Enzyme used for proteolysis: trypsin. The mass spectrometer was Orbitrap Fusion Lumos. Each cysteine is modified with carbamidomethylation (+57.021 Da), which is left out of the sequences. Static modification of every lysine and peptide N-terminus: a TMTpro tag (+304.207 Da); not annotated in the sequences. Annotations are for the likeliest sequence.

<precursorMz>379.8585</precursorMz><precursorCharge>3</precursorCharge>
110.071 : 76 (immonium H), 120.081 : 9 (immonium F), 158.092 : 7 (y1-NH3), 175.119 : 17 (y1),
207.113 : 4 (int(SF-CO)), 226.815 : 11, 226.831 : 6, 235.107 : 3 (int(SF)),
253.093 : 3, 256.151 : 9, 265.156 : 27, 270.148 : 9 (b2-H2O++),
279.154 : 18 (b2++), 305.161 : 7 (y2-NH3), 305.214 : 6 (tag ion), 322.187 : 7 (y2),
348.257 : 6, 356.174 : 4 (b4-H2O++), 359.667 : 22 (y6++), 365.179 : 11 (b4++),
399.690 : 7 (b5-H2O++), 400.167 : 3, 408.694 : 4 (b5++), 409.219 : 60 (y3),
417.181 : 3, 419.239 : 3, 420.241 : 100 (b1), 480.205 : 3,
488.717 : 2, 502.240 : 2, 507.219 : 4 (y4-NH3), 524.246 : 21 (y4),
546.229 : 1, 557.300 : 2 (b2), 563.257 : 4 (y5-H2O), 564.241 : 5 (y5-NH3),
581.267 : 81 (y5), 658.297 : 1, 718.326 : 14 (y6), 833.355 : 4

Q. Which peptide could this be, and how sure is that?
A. {"DHGDSFR": "confident, 99%"}

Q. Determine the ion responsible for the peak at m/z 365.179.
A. Peak m/z 365.179 -> b4++: the first 4 residues (DHGD), charge 2+.

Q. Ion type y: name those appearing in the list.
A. y1, y2, y3, y4, y5 and y6.

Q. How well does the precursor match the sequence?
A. Against the calculated m/z of 379.8585, the error is +0.1 ppm.